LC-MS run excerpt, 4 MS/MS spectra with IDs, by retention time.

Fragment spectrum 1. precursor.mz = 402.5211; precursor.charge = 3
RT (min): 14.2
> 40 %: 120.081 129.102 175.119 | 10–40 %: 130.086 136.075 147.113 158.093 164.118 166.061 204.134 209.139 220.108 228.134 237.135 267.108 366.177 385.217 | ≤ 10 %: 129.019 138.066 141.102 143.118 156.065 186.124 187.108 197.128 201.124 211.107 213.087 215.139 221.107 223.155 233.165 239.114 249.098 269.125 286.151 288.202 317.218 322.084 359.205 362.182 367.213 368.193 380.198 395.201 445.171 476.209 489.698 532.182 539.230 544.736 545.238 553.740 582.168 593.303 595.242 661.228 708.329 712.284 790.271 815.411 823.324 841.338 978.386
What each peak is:
147.113	y(1) +K
204.134	y(2) +G
317.218	y(3) +I
553.740	y(9)^2
237.135	b(2) +VH
366.177	b(3) +E
593.303	b(5) +LN
445.171	b(7)^2 +E[+37.9469]E
129.102	y(1)-H2O
130.086	y(1)-NH3
186.124	y(2)-H2O
187.108	y(2)-NH3
595.242	y(5)-H2O
476.209	y(8)-H2O^2
544.736	y(9)-H2O^2
209.139	a(2)
Candidates:
1. VHELNEEIGK plus a calcium ion in place of two protons (+37.947 Da), site not determined 0.90

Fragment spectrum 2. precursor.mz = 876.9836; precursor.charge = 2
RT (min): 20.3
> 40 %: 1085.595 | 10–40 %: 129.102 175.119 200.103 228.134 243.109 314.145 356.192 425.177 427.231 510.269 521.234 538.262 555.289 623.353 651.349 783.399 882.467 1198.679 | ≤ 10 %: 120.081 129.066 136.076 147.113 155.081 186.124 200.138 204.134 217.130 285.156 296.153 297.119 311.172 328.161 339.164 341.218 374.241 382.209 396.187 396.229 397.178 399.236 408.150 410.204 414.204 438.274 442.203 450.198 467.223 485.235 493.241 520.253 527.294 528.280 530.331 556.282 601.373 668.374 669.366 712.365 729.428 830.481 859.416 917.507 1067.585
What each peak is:
147.113	y(1) +K
204.134	y(2) +G
374.241	y(4) +AV
530.331	y(5) +K[+27.9949]
601.373	y(6) +A
729.428	y(8) +GA
830.481	y(9) +T
917.507	y(10) +S
1085.595	y(12) +PA
1198.679	y(13) +I
129.066	b(2) +GA
200.103	b(3) +A
328.161	b(4) +Q
442.203	b(5) +N
555.289	b(6) +I
668.374	b(7) +I
129.102	y(1)-H2O
186.124	y(2)-H2O
1067.585	y(12)-H2O
425.177	b(5)-NH3
538.262	b(6)-NH3
651.349	b(7)-NH3
527.294	a(6)
200.138	int NI-CO
228.134	int NI
243.109	int QN
314.145	int AQN
341.218	int NII
356.192	int QNI
427.231	int AQNI
438.274	int NIIP
485.235	int PASTGA
Candidates:
1. GAAQNIIPASTGAAK[+27.9949]AVGK 0.90
PTMs: formylation on K15 | Elemental formula: C75H129N23O25 | Bond coverage: 14 of 18 | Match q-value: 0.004

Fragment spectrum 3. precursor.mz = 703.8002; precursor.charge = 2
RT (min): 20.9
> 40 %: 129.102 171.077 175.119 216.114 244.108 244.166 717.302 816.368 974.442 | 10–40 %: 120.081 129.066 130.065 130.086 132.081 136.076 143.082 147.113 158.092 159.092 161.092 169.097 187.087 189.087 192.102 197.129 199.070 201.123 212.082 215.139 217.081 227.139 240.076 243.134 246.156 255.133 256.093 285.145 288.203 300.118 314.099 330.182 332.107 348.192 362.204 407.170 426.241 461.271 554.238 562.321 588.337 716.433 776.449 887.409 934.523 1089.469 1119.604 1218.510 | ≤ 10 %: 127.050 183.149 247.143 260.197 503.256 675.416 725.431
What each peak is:
175.119	y(1) +R
246.156	y(2) +A
407.170	y(3) +C[+58.0055]
554.238	y(4) +F
717.302	y(5) +Y
816.368	y(6) +V
887.409	y(7) +A
974.442	y(8) +S
1089.469	y(9) +D
1218.510	y(10) +E
189.087	b(2) +TS
158.092	y(1)-NH3
171.077	b(2)-H2O
300.118	b(3)-H2O
161.092	a(2)
199.070	int SE-H2O
217.081	int SE
314.099	int SED-H2O
332.107	int SED
120.081	imm. F
136.076	imm. Y
Candidates:
1. TSEDSAVYFC[+58.0055]AR 0.90

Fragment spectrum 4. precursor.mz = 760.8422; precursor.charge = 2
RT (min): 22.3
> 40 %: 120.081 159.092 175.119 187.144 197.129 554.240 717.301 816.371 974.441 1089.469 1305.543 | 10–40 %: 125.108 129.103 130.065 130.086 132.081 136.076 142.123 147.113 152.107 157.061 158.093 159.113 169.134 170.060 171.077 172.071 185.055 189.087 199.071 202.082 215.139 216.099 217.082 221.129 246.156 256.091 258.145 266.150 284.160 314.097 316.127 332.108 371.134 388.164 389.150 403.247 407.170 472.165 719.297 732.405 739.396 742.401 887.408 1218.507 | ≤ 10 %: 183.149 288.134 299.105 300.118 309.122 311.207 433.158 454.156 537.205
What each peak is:
175.119	y(1) +R
246.156	y(2) +A
407.170	y(3) +C[+58.0055]
554.240	y(4) +F
717.301	y(5) +Y
816.371	y(6) +V
887.408	y(7) +A
974.441	y(8) +S
1089.469	y(9) +D
1218.507	y(10) +E
1305.543	y(11) +S
215.139	b(2) +LT
158.093	y(1)-NH3
197.129	b(2)-H2O
284.160	b(3)-H2O
187.144	a(2)
171.077	int TS-H2O
189.087	int TS
199.071	int SE-H2O
217.082	int SE
258.145	int SAV
314.097	int SED-H2O
332.108	int SED
433.158	int TSED
120.081	imm. F
136.076	imm. Y
Candidates:
1. LTSEDSAVYFC[+58.0055]AR as its M+1 isotope 0.90

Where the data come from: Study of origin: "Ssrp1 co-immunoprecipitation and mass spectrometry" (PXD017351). Organism of origin: Mus musculus. Sample details: strain: E14 embryonic stem cells; material: cells; treatment: control: 3HA tag only (empty pCAG-3HA); extract: anti-HA immunoprecipitation. The protein sample was treated with trypsin for digestion. Instrument: Q Exactive, HCD.